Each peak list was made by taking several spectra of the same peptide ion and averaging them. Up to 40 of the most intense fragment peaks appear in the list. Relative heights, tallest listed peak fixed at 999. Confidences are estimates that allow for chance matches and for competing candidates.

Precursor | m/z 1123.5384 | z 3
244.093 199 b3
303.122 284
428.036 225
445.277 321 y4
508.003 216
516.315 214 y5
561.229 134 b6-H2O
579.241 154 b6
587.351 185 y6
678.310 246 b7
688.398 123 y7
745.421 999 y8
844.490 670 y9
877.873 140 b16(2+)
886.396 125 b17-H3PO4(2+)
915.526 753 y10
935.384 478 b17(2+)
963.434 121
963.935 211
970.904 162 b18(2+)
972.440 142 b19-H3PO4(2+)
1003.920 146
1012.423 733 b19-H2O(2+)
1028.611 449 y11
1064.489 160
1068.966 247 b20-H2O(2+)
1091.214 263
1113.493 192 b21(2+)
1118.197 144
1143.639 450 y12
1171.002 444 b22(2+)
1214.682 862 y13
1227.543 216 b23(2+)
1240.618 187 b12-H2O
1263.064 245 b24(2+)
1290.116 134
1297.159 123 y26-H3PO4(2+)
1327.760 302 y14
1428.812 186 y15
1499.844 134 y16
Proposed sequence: DAGYTAVISHRSGET[Phospho]EDATIADLAVGTAAGQIK
Confidence: low, 45%
Other possibilities: DAGYTAVIS[Phospho]HRSGETEDATIADLAVGTAAGQIK [very low, 25%]; DAGYTAVISHRS[Phospho]GETEDATIADLAVGTAAGQIK [very low, 25%]
Source protein: Enolase (eno, P0A6P9); Location: 361-393; Species: Escherichia coli

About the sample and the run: The sample is from Escherichia coli. These are HCD spectra.